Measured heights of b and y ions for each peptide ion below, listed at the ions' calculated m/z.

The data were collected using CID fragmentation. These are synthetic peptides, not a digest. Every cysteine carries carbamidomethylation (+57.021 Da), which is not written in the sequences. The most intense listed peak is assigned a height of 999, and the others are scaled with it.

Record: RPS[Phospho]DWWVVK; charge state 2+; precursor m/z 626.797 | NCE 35
[246.181,110] [y2]
[254.161,639] [b2]
[268.597,10] [b4^2]
[345.250,90] [y3]
[416.721,50] [y6^2]
[421.160,20] [b3]
[454.676,70] [b6^2]
[500.220,20] [y7^2]
[504.210,999] [b7^2]
[531.329,130] [y4]
[536.186,180] [b4]
[548.747,80] [y8^2]
[553.745,70] [b8^2]
[717.408,350] [y5]
[722.266,60] [b5]
[832.435,150] [y6]
[908.345,70] [b6]
[999.434,559] [y7]
[1007.414,170] [b7]
[1106.482,140] [b8]

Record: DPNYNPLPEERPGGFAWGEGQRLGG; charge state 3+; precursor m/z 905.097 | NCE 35
[327.130,20] [b3]
[490.193,60] [b4]
[587.326,50] [y6]
[604.236,90] [b5]
[772.889,20] [y15^2]
[773.390,40] [y8]
[814.373,50] [b7]
[837.411,70] [y16^2]
[950.458,400] [y18^2]
[959.469,10] [y9]
[1007.000,50] [y19^2]
[1055.527,999] [y20^2]
[1112.548,609] [y21^2]
[1194.080,150] [y22^2]
[1251.101,30] [y23^2]

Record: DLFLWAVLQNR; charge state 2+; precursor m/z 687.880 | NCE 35
[229.118,40] [b2]
[289.162,390] [y2]
[376.187,320] [b3]
[417.220,999] [y3]
[443.748,20] [y7^2]
[489.271,350] [b4]
[500.290,40] [y8^2]
[530.305,959] [y4]
[573.825,100] [y9^2]
[629.373,430] [y5]
[630.367,250] [y10^2]
[675.350,440] [b5]
[700.410,619] [y6]
[746.387,360] [b6]
[845.456,779] [b7]
[886.489,589] [y7]
[958.540,919] [b8]
[999.573,190] [y8]
[1086.598,320] [b9]
[1146.642,40] [y9]
[1200.641,80] [b10]

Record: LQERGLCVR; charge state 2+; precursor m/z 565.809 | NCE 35
[175.119,250] [y1]
[242.150,180] [b2]
[274.187,100] [y2]
[349.203,30] [b6^2]
[371.193,60] [b3]
[380.716,999] [y6^2]
[429.219,30] [b7^2]
[434.218,250] [y3]
[445.237,160] [y7^2]
[478.753,30] [b8^2]
[509.267,90] [y8^2]
[527.294,250] [b4]
[547.302,160] [y4]
[584.315,60] [b5]
[604.324,799] [y5]
[697.399,220] [b6]
[760.425,20] [y6]
[857.430,260] [b7]
[889.467,20] [y7]
[956.498,500] [b8]

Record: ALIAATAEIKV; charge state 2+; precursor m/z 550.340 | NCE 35
[185.128,30] [b2]
[246.181,100] [y2]
[298.213,60] [b3]
[359.265,30] [y3]
[369.250,50] [b4]
[440.287,110] [b5]
[458.279,100] [y9^2]
[488.308,70] [y4]
[491.800,999] [b10^2]
[514.821,70] [y10^2]
[541.334,250] [b6]
[559.345,30] [y5]
[612.372,30] [b7]
[660.393,60] [y6]
[731.430,80] [y7]
[741.414,60] [b8]
[802.467,90] [y8]
[854.498,370] [b9]
[915.551,60] [y9]
[982.593,120] [b10]